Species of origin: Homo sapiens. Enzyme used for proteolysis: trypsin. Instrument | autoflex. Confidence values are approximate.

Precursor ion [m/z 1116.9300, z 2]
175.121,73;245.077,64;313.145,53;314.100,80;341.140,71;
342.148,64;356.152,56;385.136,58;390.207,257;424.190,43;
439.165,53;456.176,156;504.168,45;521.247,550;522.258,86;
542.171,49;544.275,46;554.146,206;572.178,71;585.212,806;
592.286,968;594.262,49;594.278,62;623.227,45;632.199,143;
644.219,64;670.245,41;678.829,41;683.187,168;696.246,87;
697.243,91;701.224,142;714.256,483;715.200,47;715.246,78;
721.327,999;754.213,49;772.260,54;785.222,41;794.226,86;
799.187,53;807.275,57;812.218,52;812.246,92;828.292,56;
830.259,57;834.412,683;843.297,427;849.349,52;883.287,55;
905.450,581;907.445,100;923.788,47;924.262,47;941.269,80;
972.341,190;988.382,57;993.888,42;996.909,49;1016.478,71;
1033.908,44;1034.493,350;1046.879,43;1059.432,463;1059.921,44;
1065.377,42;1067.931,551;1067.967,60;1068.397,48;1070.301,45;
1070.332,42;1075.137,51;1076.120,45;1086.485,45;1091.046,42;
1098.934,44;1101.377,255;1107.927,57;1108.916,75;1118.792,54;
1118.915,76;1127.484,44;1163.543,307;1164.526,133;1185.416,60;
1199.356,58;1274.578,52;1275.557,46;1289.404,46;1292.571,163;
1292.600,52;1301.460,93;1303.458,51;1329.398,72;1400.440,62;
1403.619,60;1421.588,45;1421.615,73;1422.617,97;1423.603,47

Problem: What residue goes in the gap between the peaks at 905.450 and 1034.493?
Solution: Observed 129.043, residue mass 129.043, matched to glutamate (E).

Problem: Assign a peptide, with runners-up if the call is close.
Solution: AAS[+79.9663]EDEEEEEEALEAMQSR
Confidence in the match: 99%

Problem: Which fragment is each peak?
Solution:
721.327: y6
592.286: y5
585.212: b6-H3PO4
834.412: y7
905.450: y8
1067.931: prec-H3PO4^2
521.247: y4
714.256: b7-H3PO4
843.297: b8-H3PO4
1034.493: y9
1163.543: y10
390.207: y3
1101.377: b10-H3PO4
554.146: b5
972.341: b9-H3PO4
683.187: b6
1292.571: y11
456.176: b5-H3PO4
1422.617: y12 iso1
1301.460: b12-H3PO4
812.246: b7
794.226: b7-H2O
941.269: b8
1421.615: y12
175.121: y1
341.140: b4-H3PO4
1016.478: y9-H2O
245.077: internal ED
1403.619: y12-H2O
1199.356: b10
1107.927: prec-H2O^2
1274.578: y11-H2O
996.909: y17-H3PO4^2
1275.557: y11-NH3
1070.332: b9

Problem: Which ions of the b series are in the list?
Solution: b5, b6, b7, b8, b9 and b10.

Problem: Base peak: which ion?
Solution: The signal at m/z 721.327 is annotated y6: the last 6 residues (EAMQSR), charge 1+.